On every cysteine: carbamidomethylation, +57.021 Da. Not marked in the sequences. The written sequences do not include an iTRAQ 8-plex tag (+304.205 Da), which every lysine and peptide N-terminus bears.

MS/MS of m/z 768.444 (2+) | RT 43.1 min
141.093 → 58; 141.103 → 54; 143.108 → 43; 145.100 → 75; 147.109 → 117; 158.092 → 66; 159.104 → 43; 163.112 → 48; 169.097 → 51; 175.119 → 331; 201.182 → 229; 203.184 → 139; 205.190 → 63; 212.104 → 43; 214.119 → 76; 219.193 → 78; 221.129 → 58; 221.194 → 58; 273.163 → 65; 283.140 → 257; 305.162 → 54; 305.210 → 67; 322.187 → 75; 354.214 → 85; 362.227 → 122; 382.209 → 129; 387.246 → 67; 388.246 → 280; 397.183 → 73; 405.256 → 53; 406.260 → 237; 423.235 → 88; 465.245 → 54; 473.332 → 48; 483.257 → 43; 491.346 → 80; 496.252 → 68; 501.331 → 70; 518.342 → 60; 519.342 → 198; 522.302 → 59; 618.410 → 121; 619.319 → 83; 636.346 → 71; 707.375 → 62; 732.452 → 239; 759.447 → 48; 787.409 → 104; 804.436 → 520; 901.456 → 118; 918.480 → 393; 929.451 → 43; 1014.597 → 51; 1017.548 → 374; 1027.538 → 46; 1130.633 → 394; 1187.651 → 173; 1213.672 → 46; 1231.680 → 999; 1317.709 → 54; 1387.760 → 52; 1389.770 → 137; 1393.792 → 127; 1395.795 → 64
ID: TLVNPANVTFR
Certainty: 0.99
Calculated mass: 1534.8774 Da
Intensity explained: 56%
Bond coverage: 10 of 10
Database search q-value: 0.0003
Protein: Acyl-protein thioesterase 1 (LYPLA1, A0A452DZD5)
Position in protein: 191-201
Species: Capra hircus
Measured neutral mass: 1534.873 Da
Ion assignments: y(1) 175.119; y(2) 322.187; y(3) 423.235; y(4) 522.302; y(5) 636.346; y(6) 707.375; y(7) 804.436; y(8) 918.480; y(9) 1017.548; y(10) 1130.633; b(1) 406.260; b(2) 519.342; b(3) 618.410; b(4) 732.452; b(7) 1014.597; y(1)-17 158.092; y(2)-17 305.162; y(5)-17 619.319; y(7)-17 787.409; y(8)-17 901.456; b(2)-18 501.331; a(2) 491.346; parent-18^2 759.447; PA-28 internal 141.103; PA internal 169.097; NP internal 212.104; VN internal 214.119; NPA internal 283.140; VNPA internal 382.209; NPAN internal 397.183; PANVT internal 483.257; cleaved tag 305.210

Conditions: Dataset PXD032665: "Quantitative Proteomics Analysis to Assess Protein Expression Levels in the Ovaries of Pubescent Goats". Material from Capra hircus was analysed. Sample conditions: strain: Anhui white goat; material: ovary; itraq mix: prepubertal and pubertal ovaries. Digest: trypsin. The instrument in this experiment was Q Exactive HF.